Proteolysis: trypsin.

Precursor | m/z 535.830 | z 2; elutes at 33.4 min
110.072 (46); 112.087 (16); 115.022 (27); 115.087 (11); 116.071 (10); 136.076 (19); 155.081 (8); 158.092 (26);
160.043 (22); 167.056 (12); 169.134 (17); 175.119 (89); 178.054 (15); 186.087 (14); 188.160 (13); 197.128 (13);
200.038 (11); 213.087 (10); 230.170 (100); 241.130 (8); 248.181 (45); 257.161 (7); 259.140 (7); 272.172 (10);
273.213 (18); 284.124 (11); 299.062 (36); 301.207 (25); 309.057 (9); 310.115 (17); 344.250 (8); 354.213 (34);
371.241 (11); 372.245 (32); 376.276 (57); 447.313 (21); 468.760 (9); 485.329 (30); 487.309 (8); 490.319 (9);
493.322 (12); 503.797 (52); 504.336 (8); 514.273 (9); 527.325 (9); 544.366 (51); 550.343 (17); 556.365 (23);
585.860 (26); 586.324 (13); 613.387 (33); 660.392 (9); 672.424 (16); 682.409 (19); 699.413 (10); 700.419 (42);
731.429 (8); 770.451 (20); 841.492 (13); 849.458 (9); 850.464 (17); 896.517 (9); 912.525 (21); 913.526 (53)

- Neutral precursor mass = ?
  1069.645 Da, from (m/z − 1.00728) × 2.

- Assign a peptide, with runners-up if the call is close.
  [TMT6plex]-AAIAGSPVR
Est. probability: 99%

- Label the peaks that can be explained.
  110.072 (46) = unknown; 112.087 (16) = imm. R-NH3; 115.022 (27) = unknown; 115.087 (11) = unknown; 116.071 (10) = unknown; 136.076 (19) = unknown; 155.081 (8) = unknown; 158.092 (26) = y1-NH3;
160.043 (22) = unknown; 167.056 (12) = unknown; 169.134 (17) = unknown; 175.119 (89) = y1; 178.054 (15) = unknown; 186.087 (14) = unknown; 188.160 (13) = unknown; 197.128 (13) = unknown;
200.038 (11) = unknown; 213.087 (10) = unknown; 230.170 (100) = intact tag; 241.130 (8) = unknown; 248.181 (45) = unknown; 257.161 (7) = y2-NH3; 259.140 (7) = unknown; 272.172 (10) = unknown;
273.213 (18) = a1; 284.124 (11) = unknown; 299.062 (36) = unknown; 301.207 (25) = b1; 309.057 (9) = unknown; 310.115 (17) = unknown; 344.250 (8) = a2; 354.213 (34) = y3-NH3;
371.241 (11) = y3; 372.245 (32) = b2; 376.276 (57) = unknown; 447.313 (21) = unknown; 468.760 (9) = unknown; 485.329 (30) = b3; 487.309 (8) = unknown; 490.319 (9) = unknown;
493.322 (12) = unknown; 503.797 (52) = unknown; 504.336 (8) = unknown; 514.273 (9) = unknown; 527.325 (9) = unknown; 544.366 (51) = unknown; 550.343 (17) = unknown; 556.365 (23) = b4;
585.860 (26) = unknown; 586.324 (13) = unknown; 613.387 (33) = b5; 660.392 (9) = unknown; 672.424 (16) = a6; 682.409 (19) = b6-H2O; 699.413 (10) = y7; 700.419 (42) = b6;
731.429 (8) = unknown; 770.451 (20) = y8; 841.492 (13) = unknown; 849.458 (9) = unknown; 850.464 (17) = unknown; 896.517 (9) = unknown; 912.525 (21) = unknown; 913.526 (53) = unknown

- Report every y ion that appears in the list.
  y1, y3, y7 and y8.